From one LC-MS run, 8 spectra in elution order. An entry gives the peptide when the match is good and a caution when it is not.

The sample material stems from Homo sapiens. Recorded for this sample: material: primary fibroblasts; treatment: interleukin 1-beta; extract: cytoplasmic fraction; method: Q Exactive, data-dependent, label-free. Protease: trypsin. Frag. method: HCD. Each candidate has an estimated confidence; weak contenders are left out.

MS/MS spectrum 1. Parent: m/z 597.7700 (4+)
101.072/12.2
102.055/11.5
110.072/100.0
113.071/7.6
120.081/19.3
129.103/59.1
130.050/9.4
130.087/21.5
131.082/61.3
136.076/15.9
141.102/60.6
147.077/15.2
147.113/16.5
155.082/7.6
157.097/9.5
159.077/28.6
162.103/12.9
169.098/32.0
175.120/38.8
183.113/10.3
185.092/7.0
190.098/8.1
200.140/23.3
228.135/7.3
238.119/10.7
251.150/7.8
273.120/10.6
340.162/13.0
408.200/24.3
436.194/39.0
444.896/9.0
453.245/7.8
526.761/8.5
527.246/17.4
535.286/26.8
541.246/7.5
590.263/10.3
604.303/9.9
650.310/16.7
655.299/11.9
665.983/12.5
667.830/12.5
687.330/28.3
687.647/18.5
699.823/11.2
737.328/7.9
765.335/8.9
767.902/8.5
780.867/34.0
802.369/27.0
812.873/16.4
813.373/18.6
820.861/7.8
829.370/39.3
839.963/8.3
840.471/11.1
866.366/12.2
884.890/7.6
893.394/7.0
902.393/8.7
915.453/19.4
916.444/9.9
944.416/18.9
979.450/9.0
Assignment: SANLTDQPSWNRDHDDTASTR picked at isotope +1
Confidence: fairly high, 85%
Fragment matches: imm(Q) (101.072), imm(H) (110.072), a2 (131.082), b2 (159.077), y1 (175.120), b3 (273.120), y5 (535.286), y6 (650.310), y12²⁺ (737.328), y7 (765.335), y14-NH3²⁺ (820.861), y14²⁺ (829.370), y15-NH3²⁺ (884.890), y15²⁺ (893.394), y8 (902.393)

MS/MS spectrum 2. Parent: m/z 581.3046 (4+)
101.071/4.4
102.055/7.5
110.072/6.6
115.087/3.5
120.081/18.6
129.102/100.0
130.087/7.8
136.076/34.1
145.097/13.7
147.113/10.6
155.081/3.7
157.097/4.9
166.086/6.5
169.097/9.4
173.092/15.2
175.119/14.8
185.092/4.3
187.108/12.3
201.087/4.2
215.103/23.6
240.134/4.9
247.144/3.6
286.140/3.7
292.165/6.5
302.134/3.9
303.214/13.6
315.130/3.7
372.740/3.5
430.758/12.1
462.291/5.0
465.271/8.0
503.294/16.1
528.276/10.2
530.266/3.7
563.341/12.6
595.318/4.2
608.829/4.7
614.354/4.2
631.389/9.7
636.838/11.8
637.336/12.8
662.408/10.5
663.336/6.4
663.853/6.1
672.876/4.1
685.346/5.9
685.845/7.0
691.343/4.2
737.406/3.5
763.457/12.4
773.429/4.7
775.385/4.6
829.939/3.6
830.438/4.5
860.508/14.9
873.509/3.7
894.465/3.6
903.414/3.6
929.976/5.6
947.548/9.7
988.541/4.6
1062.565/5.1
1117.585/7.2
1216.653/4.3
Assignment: YKTAAENAEKVEDELKAEKR
Confidence: high, 99%
Fragment matches: imm(E) (102.055), imm(Y) (136.076), y1 (175.119), b2 (292.165), y2 (303.214), internal-AEN (315.130), y6²⁺ (372.740), y4 (503.294), y10²⁺ (608.829), y5 (631.389), y11²⁺ (672.876), y14²⁺ (829.939), y14²⁺ iso1 (830.438), y7 (873.509), y15²⁺ (894.465), y16²⁺ (929.976), y8 (988.541), y9 (1117.585), y10 (1216.653)

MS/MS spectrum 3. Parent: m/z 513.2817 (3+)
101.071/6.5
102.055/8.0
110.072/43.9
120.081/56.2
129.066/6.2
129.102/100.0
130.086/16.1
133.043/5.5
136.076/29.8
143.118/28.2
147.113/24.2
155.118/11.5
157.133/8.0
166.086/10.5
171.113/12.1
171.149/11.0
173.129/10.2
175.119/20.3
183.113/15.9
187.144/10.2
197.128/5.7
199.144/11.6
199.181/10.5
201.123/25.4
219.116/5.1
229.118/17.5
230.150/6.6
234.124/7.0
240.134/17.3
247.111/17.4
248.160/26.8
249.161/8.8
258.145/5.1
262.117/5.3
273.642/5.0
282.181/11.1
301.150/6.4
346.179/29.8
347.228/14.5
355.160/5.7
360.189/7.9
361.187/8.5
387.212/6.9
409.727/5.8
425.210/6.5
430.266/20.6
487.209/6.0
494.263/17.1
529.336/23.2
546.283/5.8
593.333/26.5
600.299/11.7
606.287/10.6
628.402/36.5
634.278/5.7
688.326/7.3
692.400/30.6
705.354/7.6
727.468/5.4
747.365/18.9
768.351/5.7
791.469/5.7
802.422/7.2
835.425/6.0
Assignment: IDEKNFVVVM(+15.99)VTK
Confidence: high, 99%
Fragment matches: imm(E) (102.055), imm(F) (120.081), y1-H2O (129.102), y1-NH3 (130.086), y1 (147.113), a2 (201.123), b2 (229.118), y2-H2O (230.150), y2 (248.160), internal-VVM(+15.99) (346.179), y3 (347.228), internal-NFV (361.187), y4-CH4SO (430.266), y4 (494.263), y5-CH4SO (529.336), y5 (593.333), b5 (600.299), y6-CH4SO (628.402), y6 (692.400), y7-CH4SO (727.468), b6 (747.365), y7 (791.469)

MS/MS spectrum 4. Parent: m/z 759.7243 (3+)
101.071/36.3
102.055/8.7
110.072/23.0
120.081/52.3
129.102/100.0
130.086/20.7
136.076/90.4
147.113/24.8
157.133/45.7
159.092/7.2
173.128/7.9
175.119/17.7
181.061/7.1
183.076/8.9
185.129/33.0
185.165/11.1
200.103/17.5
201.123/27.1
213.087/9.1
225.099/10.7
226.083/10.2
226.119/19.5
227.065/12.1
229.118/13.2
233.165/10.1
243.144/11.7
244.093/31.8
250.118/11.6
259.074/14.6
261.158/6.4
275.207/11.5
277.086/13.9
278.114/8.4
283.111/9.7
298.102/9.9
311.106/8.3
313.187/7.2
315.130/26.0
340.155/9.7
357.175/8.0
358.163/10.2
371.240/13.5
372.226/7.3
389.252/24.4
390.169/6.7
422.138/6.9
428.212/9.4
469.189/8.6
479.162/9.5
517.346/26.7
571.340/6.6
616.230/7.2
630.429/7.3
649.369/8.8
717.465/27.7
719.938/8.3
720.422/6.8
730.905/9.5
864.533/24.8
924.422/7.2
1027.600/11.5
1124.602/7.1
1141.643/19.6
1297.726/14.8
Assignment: IAQDLEM(+15.99)YGVNYFSIKNKK
Confidence: high, 99%
Fragment matches: imm(Q) (101.071), imm(E) (102.055), imm(F) (120.081), y1-H2O (129.102), y1-NH3 (130.086), imm(Y) (136.076), y1 (147.113), a2 (157.133), internal-SI-CO (173.128), b2 (185.129), internal-AQ (200.103), internal-SI (201.123), internal-DL (229.118), internal-KN (243.144), internal-QD (244.093), internal-NY-CO (250.118), internal-EM(+15.99)-H2O (259.074), y2 (275.207), internal-EM(+15.99) (277.086), internal-NY (278.114), internal-M(+15.99)Y-CO (283.111), internal-M(+15.99)Y (311.106), b3 (313.187), internal-AQD (315.130), internal-QDL (357.175), internal-DLE (358.163), y3-H2O (371.240), y3-NH3 (372.226), y3 (389.252), internal-LEM(+15.99) (390.169), b4 (428.212), y4 (517.346), y5 (630.429), y11²⁺ (649.369), y6 (717.465), y12²⁺ (730.905), y7 (864.533), y8 (1027.600), y9-NH3 (1124.602), y9 (1141.643), y11 (1297.726)

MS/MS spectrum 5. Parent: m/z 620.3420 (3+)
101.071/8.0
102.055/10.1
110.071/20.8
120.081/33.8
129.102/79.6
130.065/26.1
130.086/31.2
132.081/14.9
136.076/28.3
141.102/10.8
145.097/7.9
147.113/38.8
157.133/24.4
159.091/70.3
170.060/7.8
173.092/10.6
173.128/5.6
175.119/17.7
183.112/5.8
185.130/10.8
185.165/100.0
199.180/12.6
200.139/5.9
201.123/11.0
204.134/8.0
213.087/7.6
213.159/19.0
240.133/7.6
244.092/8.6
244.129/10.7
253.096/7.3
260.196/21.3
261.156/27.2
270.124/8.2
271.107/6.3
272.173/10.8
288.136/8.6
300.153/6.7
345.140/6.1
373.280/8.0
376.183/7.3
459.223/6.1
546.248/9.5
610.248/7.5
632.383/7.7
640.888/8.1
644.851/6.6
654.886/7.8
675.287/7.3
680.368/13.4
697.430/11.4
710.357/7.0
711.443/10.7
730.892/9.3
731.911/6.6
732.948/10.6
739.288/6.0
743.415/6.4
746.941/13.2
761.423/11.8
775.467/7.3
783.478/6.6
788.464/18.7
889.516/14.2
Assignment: VIWTAGDVQKEC(+57.02)VLLK
Confidence: high, 99%
Fragment matches: imm(Q) (101.071), imm(E) (102.055), y1-H2O (129.102), y1-NH3 (130.086), y1 (147.113), imm(W) (159.091), a2 (185.165), b2 (213.159), internal-AGD (244.092), y2 (260.196), internal-TAGD (345.140), y3 (373.280), y5 (632.383), y11²⁺ (644.851), y12²⁺ (680.368), y13²⁺ (730.892), y6-H2O (743.415), y6 (761.423), y7 (889.516)

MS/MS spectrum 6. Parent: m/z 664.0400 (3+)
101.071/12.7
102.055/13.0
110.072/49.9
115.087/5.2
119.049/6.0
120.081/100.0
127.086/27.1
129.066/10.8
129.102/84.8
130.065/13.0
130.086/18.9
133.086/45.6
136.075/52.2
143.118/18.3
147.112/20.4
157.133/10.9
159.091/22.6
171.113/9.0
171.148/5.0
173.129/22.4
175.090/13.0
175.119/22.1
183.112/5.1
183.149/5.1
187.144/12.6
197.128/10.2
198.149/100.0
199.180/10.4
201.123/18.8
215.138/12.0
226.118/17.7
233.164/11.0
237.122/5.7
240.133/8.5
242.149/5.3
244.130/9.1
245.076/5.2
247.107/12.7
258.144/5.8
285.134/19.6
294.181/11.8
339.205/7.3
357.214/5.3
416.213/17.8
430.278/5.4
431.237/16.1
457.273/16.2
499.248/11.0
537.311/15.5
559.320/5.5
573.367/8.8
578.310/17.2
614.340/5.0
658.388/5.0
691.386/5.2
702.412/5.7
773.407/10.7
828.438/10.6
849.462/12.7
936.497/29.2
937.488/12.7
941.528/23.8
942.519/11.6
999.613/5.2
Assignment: DKLKVDELISSAIFHFK
Confidence: high, 99%
Fragment matches: imm(E) (102.055), imm(H) (110.072), imm(F) (120.081), y1-H2O (129.102), y1-NH3 (130.086), y1 (147.112), b2-H2O (226.118), b2 (244.130), y2 (294.181), b3-H2O (339.205), b3 (357.214), y3 (431.237), y4 (578.310), y5 (691.386), b7 (828.438), y7 (849.462), y8 (936.497), b8 (941.528)

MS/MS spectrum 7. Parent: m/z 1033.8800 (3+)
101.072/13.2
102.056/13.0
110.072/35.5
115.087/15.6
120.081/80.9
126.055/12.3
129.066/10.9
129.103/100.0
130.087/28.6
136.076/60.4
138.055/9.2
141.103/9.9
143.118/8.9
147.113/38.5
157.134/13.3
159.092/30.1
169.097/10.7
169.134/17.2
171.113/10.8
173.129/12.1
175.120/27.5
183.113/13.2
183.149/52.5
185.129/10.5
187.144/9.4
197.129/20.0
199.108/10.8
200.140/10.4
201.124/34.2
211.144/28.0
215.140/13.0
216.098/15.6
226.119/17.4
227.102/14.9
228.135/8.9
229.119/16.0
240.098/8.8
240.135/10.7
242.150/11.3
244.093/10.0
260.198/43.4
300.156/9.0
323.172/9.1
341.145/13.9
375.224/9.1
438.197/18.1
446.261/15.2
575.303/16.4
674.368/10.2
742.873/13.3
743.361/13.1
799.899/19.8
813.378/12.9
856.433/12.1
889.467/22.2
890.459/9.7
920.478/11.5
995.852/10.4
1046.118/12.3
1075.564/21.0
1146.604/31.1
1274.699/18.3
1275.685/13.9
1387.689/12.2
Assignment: LPPQ(+0.98)DFLDRLSSLDNLKASVSQVEADLK
Confidence: low, 40%
Other contenders: LPPQDFLDRLSSLDNLKASVSQVEADLK picked at isotope +1 [very low, 35%]; LPPQDFLDRLSSLDN(+0.98)LKASVSQVEADLK [very low, 15%]
Fragment matches, assuming the first: imm(Q) (101.072), imm(E) (102.056), imm(F) (120.081), y1-H2O (129.103), y1-NH3 (130.087), y1 (147.113), a2 (183.149), b2 (211.144), y2 (260.198), internal-VEA (300.156), y3 (375.224), y4 (446.261), y5 (575.303), y6 (674.368), b14²⁺ (799.899), y8 (889.467), y10 (1075.564), y11 (1146.604), y12 (1274.699)

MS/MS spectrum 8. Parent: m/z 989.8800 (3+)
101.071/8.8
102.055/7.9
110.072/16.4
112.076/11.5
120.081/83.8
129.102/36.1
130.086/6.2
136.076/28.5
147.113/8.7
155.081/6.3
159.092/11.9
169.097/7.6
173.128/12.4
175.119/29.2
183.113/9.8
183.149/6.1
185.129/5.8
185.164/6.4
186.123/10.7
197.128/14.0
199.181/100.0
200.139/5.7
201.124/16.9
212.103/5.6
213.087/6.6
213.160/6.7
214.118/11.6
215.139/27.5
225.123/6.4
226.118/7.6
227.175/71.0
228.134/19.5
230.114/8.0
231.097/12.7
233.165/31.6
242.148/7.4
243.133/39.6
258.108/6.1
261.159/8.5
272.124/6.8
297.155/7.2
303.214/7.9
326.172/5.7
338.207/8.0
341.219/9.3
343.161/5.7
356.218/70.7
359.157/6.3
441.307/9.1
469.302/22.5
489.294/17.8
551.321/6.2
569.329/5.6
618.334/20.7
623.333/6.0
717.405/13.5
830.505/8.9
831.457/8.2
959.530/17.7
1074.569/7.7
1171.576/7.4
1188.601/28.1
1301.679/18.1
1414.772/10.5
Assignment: IIELLNVTELTQNALINDELVEWKR picked at isotope +1
Confidence: fairly high, 85%
Fragment matches: imm(Q) (101.071), imm(E) (102.055), imm(W) (159.092), internal-VT-CO (173.128), y1 (175.119), internal-VT-H2O (183.113), internal-AL (185.129), internal-LV-CO (185.164), internal-NV-CO (186.123), internal-LT-H2O (197.128), a2 (199.181), internal-LN-CO (200.139), internal-VT (201.124), internal-TQ-H2O (212.103), internal-TE-H2O (213.087), internal-LV (213.160), internal-NV (214.118), internal-LT (215.139), internal-IE-H2O (225.123), b2 (227.175), internal-LN (228.134), internal-TQ (230.114), internal-TE (231.097), internal-IE (243.133), y2 (303.214), b3-H2O (338.207), internal-LLN (341.219), internal-IND (343.161), b3 (356.218), a4 (441.307), b4 (469.302), y3 (489.294), y4 (618.334), y5 (717.405), y7 (959.530), y9-NH3 (1171.576), y9 (1188.601), y10 (1301.679), y11 (1414.772)